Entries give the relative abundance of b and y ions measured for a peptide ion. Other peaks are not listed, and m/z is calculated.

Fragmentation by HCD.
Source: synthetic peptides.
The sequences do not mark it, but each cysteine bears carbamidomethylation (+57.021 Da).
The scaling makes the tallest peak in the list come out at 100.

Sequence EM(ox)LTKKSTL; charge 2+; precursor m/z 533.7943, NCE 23
132.102 -- 9 [y1]
233.150 -- 26 [y2]
277.085 -- 58 [b2]
390.169 -- 16 [b3]
448.277 -- 23 [y4]
468.247 -- 67 [b8 2+]
469.273 -- 44 [y8 2+]
576.372 -- 30 [y5]
677.419 -- 51 [y6]
747.407 -- 16 [b6]
790.503 -- 100 [y7]
834.439 -- 16 [b7]

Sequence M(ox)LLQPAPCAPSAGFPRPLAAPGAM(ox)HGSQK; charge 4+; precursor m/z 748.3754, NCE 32
147.113 -- 9 [y1]
261.127 -- 60 [b2]
362.203 -- 2 [y3]
374.211 -- 78 [b3]
419.225 -- 9 [y4]
464.719 -- 20 [y9 2+]
500.237 -- 5 [y10 2+]
502.269 -- 32 [b4]
556.284 -- 8 [y5]
599.322 -- 5 [b5]
665.007 -- 18 [y20 3+]
670.359 -- 18 [b6]
742.030 -- 5 [y22 3+]
767.412 -- 11 [b7]
774.381 -- 100 [y23 3+]
798.060 -- 9 [y24 3+]
830.411 -- 17 [y25 3+]
869.446 -- 17 [y17 2+]
904.965 -- 9 [y18 2+]
927.443 -- 5 [b8]
928.431 -- 14 [y9]
948.481 -- 15 [y19 2+]
997.007 -- 88 [y20 2+]
999.468 -- 6 [y10]
1032.526 -- 28 [y21 2+]
1112.541 -- 9 [y22 2+]
1161.068 -- 20 [y23 2+]
1196.586 -- 3 [y24 2+]

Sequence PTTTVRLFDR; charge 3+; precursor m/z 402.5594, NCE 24
175.119 -- 6 [y1]
199.108 -- 5 [b2]
453.761 -- 5 [y7 2+]
504.285 -- 52 [y8 2+]
516.280 -- 1 [b9 2+]
550.298 -- 1 [y4]
554.809 -- 100 [y9 2+]

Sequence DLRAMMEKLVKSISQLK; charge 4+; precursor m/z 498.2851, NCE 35
147.113 -- 26 [y1]
229.118 -- 5 [b2]
260.197 -- 16 [y2]
294.689 -- 5 [y5 2+]
338.205 -- 5 [y6 2+]
381.920 -- 5 [y10 3+]
385.219 -- 13 [b3]
388.255 -- 3 [y3]
402.253 -- 11 [y7 2+]
451.787 -- 8 [y8 2+]
456.257 -- 24 [b4]
468.256 -- 16 [b12 3+]
475.287 -- 100 [y4]
488.241 -- 5 [b8 2+]
505.951 -- 5 [b13 3+]
508.329 -- 18 [y9 2+]
544.783 -- 24 [b9 2+]
572.377 -- 24 [y10 2+]
577.648 -- 3 [b15 3+]
587.297 -- 42 [b5]
588.007 -- 8 [y15 3+]
594.317 -- 21 [b10 2+]
636.898 -- 16 [y11 2+]
658.365 -- 26 [b11 2+]
675.404 -- 45 [y6]
701.881 -- 11 [b12 2+]
702.418 -- 18 [y12 2+]
718.337 -- 21 [b6]
801.939 -- 3 [b14 2+]
803.499 -- 13 [y7]
847.380 -- 21 [b7]
865.968 -- 5 [b15 2+]
902.567 -- 5 [y8]
975.475 -- 5 [b8]
1187.628 -- 3 [b10]

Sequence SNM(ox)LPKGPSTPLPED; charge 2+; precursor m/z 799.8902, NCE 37
134.045 -- 1 [y1]
202.082 -- 7 [b2]
263.087 -- 11 [y2]
349.118 -- 23 [b3]
360.140 -- 100 [y3]
462.202 -- 5 [b4]
473.224 -- 2 [y4]
559.254 -- 2 [b5]
570.277 -- 3 [y5]
744.371 -- 3 [b7]
912.431 -- 1 [y9]
1029.503 -- 2 [b10]
1137.579 -- 3 [y11]
1239.640 -- 3 [b12]